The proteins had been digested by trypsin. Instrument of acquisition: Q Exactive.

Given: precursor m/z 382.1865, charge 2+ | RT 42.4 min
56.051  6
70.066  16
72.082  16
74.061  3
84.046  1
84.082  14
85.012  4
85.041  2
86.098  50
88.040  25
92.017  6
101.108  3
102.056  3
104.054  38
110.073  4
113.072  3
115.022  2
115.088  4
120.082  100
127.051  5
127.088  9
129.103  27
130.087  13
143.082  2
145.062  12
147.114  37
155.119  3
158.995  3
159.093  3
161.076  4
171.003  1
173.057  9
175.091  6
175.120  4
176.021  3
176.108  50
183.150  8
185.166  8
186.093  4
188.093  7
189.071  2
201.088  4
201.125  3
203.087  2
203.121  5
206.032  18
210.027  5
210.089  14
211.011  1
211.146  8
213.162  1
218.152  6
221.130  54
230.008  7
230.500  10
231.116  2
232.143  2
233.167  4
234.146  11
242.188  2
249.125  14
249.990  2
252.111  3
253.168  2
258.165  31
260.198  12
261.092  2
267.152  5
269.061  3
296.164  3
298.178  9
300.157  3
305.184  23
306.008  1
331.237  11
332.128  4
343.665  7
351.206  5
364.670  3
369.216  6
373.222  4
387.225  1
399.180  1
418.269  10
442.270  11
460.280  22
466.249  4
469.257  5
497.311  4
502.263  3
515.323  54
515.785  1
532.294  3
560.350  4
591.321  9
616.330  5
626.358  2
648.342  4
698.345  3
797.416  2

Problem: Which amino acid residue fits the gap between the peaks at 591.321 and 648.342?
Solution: The observed gap, 57.021, agrees with the residue mass of glycine (G), 57.021.

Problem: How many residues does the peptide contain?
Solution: 7 amino acid residues.

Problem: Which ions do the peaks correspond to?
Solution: 147.114 y1 +K | 260.198 y2 +L | 331.237 y3 +A | 460.280 y4 +E | 591.321 y5 +M | 296.164 y5²⁺ | 648.342 y6 +G | 173.057 b2 +DG | 129.103 y1-H2O | 130.087 y1-NH3 | 242.188 y2-H2O | 442.270 y4-H2O | 88.040 a1 | 145.062 a2 | 332.128 internal MEA | 84.046 immonium E-H2O | 84.082 immonium K-NH3 | 86.098 immonium L/I | 101.108 immonium K | 102.056 immonium E | 104.054 immonium M

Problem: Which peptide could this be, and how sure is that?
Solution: DGMEALK
How sure: 99%

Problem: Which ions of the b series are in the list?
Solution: b2.